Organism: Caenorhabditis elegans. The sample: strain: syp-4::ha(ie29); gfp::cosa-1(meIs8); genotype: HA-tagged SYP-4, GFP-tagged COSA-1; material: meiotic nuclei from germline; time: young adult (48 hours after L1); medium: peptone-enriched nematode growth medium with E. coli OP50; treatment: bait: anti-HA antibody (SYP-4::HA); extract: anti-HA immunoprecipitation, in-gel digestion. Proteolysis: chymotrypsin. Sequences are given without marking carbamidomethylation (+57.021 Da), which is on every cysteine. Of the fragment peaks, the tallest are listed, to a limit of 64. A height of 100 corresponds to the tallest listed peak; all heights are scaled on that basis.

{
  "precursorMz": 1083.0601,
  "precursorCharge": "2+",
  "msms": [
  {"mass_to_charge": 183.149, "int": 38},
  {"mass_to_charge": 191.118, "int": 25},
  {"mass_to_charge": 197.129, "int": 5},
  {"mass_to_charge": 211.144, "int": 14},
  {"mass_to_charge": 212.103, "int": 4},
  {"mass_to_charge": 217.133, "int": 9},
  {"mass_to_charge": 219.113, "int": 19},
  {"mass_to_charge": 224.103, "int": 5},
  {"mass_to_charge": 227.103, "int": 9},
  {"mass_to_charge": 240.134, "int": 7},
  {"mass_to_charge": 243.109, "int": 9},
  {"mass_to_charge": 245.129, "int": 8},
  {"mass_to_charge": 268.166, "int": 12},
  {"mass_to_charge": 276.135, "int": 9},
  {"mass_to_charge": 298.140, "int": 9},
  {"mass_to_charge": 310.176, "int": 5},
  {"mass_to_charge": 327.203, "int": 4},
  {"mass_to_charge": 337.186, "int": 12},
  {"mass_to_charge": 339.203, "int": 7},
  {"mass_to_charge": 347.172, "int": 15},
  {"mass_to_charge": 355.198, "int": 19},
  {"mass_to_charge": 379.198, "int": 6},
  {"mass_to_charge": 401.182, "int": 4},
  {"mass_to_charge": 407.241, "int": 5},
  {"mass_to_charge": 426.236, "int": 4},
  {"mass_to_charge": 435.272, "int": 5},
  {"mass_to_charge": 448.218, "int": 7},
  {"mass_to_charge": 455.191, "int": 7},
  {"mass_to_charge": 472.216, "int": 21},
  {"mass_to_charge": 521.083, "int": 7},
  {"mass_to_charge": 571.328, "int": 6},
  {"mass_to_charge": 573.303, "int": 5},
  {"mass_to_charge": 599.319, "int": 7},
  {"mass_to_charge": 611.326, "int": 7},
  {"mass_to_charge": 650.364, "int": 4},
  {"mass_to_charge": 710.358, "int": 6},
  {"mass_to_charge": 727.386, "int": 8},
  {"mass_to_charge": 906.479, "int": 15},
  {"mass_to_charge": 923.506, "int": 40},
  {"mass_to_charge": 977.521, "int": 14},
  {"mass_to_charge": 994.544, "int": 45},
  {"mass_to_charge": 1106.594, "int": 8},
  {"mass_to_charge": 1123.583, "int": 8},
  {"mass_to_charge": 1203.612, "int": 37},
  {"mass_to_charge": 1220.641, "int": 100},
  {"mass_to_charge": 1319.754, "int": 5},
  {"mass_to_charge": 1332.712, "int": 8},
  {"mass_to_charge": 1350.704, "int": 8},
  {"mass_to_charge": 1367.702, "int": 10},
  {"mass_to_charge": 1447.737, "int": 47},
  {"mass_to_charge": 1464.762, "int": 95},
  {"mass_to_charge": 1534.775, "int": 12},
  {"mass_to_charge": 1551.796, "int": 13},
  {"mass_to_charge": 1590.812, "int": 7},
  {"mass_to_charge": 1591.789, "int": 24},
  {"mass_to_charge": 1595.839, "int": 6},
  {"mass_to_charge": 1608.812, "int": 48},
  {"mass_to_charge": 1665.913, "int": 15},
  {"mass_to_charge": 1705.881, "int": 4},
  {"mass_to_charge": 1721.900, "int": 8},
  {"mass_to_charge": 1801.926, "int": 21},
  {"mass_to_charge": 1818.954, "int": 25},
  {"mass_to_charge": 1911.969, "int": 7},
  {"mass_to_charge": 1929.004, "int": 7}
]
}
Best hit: AFQPIGSPFPEAPVRVPNQN (0.99)
Mods: none
Molecular formula: C99H149N27O28
Calculated mass: 2164.1065 Da
Share of listed intensity explained: 85%
Cleavages seen: 13 of 19
From protein: Nematode Specific Peptide family (nsph-2, Q94401)
Cleavage: one end was not made by the enzyme
Peak labels: y11 (1220.641), y13 (1464.762), y15 (1608.812), y13-NH3 (1447.737), y9 (994.544), y8 (923.506), internal PI-CO (183.149), y11-NH3 (1203.612), y17 (1818.954), a2 (191.118), y15-NH3 (1591.789), y17-NH3 (1801.926), y4 (472.216), internal PIGS (355.198), b2 (219.113), y8-NH3 (906.479), b3 (347.172), internal PI (211.144), y9-NH3 (977.521), y14 (1551.796), internal PIG (268.166), y14-NH3 (1534.775), y12 (1367.702), internal PF-CO (217.133), y2-H2O (243.109), internal PE (227.103), internal PEA (298.140), internal FQ (276.135), y10 (1123.583), y6 (727.386), internal PF (245.129), y16 (1721.900), y18-H2O (1929.004), internal QPI (339.203), y15-H2O (1590.812), internal PIGSPF (599.319), y4-NH3 (455.191), y6-NH3 (710.358), internal PV (197.129), internal PN (212.103), internal PEAPVR (650.364)